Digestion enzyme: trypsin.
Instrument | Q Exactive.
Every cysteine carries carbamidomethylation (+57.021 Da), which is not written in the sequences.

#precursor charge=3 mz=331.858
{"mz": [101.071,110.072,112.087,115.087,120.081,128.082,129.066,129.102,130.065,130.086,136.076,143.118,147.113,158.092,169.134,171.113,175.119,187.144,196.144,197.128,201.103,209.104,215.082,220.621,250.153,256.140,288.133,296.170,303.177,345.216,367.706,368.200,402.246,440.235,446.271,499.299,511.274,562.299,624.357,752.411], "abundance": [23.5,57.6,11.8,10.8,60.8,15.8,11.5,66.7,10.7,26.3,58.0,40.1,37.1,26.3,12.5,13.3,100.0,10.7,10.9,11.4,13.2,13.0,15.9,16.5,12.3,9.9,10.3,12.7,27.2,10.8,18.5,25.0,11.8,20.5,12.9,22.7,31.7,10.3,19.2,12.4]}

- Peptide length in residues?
  10 residues long.

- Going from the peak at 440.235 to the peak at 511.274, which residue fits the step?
  The gap equals 71.039 and corresponds to alanine (A), which has a residue mass of 71.037.

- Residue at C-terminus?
  Arginine (R)

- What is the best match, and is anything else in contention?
  1) AGIQLAHAGR [confident]

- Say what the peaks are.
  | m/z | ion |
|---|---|
| 175.119 | y1 |
| 110.072 | immonium H |
| 143.118 | GI-CO internal |
| 511.274 | y5 |
| 303.177 | y3 |
| 158.092 | y1-NH3 |
| 368.200 | y7-NH3^2+ |
| 101.071 | a2 |
| 440.235 | y4 |
| 624.357 | y6 |
| 220.621 | y4^2+ |
| 171.113 | GI internal |
| 209.104 | AH internal |
| 752.411 | y7 |
| 112.087 | immonium R-NH3 |
| 129.066 | b2 |
| 256.140 | y5^2+ |